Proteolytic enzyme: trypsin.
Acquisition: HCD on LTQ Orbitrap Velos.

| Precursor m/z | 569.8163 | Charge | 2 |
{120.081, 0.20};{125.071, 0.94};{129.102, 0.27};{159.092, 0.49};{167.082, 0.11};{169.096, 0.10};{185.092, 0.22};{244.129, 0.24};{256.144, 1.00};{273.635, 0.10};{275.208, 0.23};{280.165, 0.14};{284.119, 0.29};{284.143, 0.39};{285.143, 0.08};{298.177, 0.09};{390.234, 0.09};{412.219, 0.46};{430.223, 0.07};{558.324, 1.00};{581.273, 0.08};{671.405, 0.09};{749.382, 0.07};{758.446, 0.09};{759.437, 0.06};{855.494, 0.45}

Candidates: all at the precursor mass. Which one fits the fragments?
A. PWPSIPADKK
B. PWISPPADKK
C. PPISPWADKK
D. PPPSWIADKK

A, sequence PWPSIPADKK. Matched fragment ions of the b and y series: 7 for A, 5 for B, 2 for C and 2 for D.

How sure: high, 99%
Peaks accounted for:
256.144  a2
558.324  y5
159.092  imm. W
412.219  internal-PADK
855.494  y8
284.143  b2
129.102  y1-H2O
244.129  internal-DK
275.208  y2
185.092  internal-PS
280.165  internal-PSI-H2O
167.082  internal-PS-H2O
169.096  internal-PA
758.446  y7
671.405  y6
298.177  internal-PSI
390.234  y3